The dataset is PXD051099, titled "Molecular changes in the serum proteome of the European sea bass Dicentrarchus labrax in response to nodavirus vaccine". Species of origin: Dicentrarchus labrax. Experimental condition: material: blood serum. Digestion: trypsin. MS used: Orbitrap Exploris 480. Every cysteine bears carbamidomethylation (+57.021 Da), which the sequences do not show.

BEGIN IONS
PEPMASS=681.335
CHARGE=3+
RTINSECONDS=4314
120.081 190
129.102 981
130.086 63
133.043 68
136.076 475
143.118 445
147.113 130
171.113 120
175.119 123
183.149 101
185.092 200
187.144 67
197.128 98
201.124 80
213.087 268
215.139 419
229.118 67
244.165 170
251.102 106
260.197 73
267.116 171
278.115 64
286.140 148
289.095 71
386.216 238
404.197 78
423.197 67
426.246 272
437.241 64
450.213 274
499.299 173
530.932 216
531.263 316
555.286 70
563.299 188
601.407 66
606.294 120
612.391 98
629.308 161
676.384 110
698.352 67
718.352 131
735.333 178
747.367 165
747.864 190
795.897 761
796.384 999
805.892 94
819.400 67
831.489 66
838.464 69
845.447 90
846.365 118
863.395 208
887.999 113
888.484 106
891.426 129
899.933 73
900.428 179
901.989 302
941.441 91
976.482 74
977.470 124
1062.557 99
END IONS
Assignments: 175.119 = y1; 426.246 = y4; 555.286 = y5; 718.352 = y6; 819.400 = y7; 977.470 = y9; 289.095 = b2; 629.308 = b5; 698.352 = y13-H2O++; 133.043 = a1; 136.076 = imm. Y
What it could be: {"CQLNLPPIEGTTYEPPGR": "fairly high"}
Modifications: only the fixed ones | Bond coverage: 8 of 17 | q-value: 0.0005 | From protein: Sushi domain-containing protein (A0A8C4NNZ1) | Protein positions: 271-288
Probable second peptide in the scan: MYYNVEYTIQETTCPK, 3+, precursor 680.64. Ions: 147.113 = y1; 244.165 = y2; 404.197 = y3; 606.294 = y5; 735.333 = y6; 863.395 = y7; 976.482 = y8